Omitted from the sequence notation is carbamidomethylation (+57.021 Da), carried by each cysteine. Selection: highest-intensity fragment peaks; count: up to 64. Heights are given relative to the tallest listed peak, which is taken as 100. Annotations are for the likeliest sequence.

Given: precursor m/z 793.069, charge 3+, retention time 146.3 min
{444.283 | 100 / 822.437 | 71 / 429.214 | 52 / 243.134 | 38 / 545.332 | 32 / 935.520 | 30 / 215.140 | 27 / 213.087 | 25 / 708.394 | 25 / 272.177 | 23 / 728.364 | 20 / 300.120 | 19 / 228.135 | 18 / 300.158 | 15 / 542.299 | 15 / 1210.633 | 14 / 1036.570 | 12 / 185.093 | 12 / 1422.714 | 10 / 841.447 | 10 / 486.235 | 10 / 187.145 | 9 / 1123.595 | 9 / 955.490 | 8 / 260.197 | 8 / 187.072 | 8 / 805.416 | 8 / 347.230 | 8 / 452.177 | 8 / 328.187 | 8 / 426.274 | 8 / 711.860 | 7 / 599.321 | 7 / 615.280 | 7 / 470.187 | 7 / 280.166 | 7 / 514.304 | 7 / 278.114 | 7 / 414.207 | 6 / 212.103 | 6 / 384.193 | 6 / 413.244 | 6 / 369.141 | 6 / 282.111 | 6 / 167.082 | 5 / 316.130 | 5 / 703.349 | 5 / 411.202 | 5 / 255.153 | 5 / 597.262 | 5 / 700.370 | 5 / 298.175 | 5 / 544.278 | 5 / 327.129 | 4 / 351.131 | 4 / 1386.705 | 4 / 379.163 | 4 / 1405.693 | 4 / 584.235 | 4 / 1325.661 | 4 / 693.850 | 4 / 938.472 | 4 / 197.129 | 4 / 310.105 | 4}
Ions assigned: [(260.197, "y2 +LK"), (347.230, "y3 +S"), (444.283, "y4 +P"), (545.332, "y5 +T"), (708.394, "y6 +Y"), (822.437, "y7 +N"), (935.520, "y8 +I"), (1036.570, "y9 +T"), (1123.595, "y10 +S"), (1210.633, "y11 +S"), (1325.661, "y12 +D"), (1422.714, "y13 +P"), (711.860, "y13++"), (243.134, "b2 +LE"), (429.214, "b3 +W"), (542.299, "b4 +I"), (599.321, "b5 +G"), (728.364, "b6 +E"), (841.447, "b7 +I"), (955.490, "b8 +N"), (426.274, "y4-H2O"), (805.416, "y7-NH3"), (1405.693, "y13-NH3"), (703.349, "y13-NH3++"), (411.202, "b3-H2O"), (938.472, "b8-NH3"), (215.140, "a2"), (514.304, "a4"), (700.370, "a6"), (167.082, "internal PS-H2O"), (185.093, "internal PS"), (187.072, "internal GE"), (212.103, "internal NP"), (213.087, "internal PD"), (228.135, "internal IN"), (278.114, "internal NY"), (280.166, "internal PSL-H2O"), (282.111, "internal PDS-H2O"), (298.175, "internal PSL"), (300.120, "internal PDS"), (300.158, "internal IGE"), (316.130, "internal EW"), (327.129, "internal NPD"), (379.163, "internal NYT"), (486.235, "internal EWIG")]
Peptide: LEWIGEINPDSSTINYTPSLK
Reliability: very strong
Modifications: none
Chemical formula: C107H165N25O36
Explained intensity: 85%
Cleavages seen: 18 of 20
Precursor neutral mass: 2376.185 Da
Peptide ends: one end was not made by the enzyme

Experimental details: The sample was digested using trypsin. The measurements used Q Exactive HF as the mass spectrometer and HCD for fragmentation.